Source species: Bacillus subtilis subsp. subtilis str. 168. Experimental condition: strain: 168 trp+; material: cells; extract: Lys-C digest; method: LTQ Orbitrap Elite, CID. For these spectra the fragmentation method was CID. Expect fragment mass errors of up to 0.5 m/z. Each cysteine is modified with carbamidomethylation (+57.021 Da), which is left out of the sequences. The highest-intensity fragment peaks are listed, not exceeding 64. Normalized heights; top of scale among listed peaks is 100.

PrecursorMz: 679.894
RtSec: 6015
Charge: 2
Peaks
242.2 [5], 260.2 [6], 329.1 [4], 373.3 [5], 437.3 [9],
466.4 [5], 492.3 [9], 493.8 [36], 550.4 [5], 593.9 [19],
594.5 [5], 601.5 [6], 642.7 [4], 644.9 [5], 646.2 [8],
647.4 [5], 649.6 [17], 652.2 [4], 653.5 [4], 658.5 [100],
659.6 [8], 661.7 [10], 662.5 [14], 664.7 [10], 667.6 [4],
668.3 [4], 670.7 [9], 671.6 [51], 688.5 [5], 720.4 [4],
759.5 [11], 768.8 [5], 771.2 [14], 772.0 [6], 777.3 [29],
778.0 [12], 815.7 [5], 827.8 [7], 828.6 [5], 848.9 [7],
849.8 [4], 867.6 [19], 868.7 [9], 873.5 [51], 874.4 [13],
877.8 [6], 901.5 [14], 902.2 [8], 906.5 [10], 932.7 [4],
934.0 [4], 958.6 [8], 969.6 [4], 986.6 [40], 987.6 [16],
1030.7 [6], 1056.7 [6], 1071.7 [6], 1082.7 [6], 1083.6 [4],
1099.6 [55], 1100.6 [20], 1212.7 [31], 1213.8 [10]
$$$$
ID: [+43.0058]-ERYPGLNIILK (0.75)
Neutral mass: 1357.773 Da
Matched peaks:
242.2: y2-H2O
260.2: y2
329.1: b2
373.3: y3
437.3: b7²⁺
492.3: b3
493.8: b8²⁺
593.9: y10²⁺
646.2: b5
670.7: prec-H2O²⁺
759.5: b6
867.6: y8
868.7: y8 iso1
873.5: b7
874.4: b7 iso1
958.6: a8
969.6: b8-NH3
986.6: b8
987.6: b8 iso1
1030.7: y9
1071.7: a9
1082.7: b9-NH3
1083.6: b9-NH3 iso1
1099.6: b9
1100.6: b9 iso1
1212.7: b10
1213.8: b10 iso1